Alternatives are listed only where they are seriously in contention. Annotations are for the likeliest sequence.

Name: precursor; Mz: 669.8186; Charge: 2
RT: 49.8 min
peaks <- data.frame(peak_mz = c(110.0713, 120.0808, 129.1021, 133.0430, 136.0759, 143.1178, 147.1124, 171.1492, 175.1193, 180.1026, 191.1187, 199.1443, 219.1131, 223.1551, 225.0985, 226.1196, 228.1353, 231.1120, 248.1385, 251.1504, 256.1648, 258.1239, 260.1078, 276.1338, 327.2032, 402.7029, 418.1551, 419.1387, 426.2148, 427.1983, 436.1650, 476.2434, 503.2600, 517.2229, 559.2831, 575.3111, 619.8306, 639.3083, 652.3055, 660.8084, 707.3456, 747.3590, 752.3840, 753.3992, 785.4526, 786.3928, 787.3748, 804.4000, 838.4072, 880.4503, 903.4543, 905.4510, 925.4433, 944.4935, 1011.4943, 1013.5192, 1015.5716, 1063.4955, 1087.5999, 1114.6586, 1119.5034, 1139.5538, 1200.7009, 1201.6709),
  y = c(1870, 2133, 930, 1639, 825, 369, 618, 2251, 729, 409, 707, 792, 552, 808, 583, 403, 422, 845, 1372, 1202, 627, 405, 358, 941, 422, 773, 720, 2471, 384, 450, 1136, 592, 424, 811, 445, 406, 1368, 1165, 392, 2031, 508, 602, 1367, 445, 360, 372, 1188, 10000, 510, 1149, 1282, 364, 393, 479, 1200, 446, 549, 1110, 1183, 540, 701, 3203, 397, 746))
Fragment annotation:
- F immonium, 120.0808
- y1-H2O, 129.1021
- C(cam) immonium, 133.0430
- y1, 147.1124
- a2, 248.1385
- b2-H2O, 258.1239
- internal C(+57.02)V, 260.1078
- b2, 276.1338
- y7++, 402.7029
- b3-H2O, 418.1551
- b3-NH3, 419.1387
- b3, 436.1650
- y4, 503.2600
- b4-H2O, 517.2229
- parent-H2O++, 660.8084
- y6, 707.3456
- y7-NH3, 787.3748
- y7, 804.4000
- y9, 1063.4955
Proposed peptide: QFC(+57.02)VPGFQNNK
Assignment confidence: very high, 99%
Formula: C59H87N17O17S
Calculated mass: 1337.6187 Da
Precursor mass error: +3.0 ppm
Share of listed intensity explained: 46%
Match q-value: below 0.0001
Protein's organism: Mus musculus
Likely co-fragmented peptide: VVGAMQLYSVDR (2+), giving y1 175.1193, b2 199.1443, b3 256.1648, b4 327.2032, y4 476.2434, y5 639.3083, y7 880.4503, y8 1011.4943, y10 1139.5538

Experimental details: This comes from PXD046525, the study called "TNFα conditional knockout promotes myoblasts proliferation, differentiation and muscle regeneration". The biological source of the sample is Mus musculus. Sample details: material: primary myoblasts; genotype: floxed control (Tnf flox); time: 2 days differentiation; extract: cytoplasmic protein fraction. Digestion of the proteins employed trypsin. Tandem mass spectra were obtained on Orbitrap Exploris 480 by means of HCD fragmentation.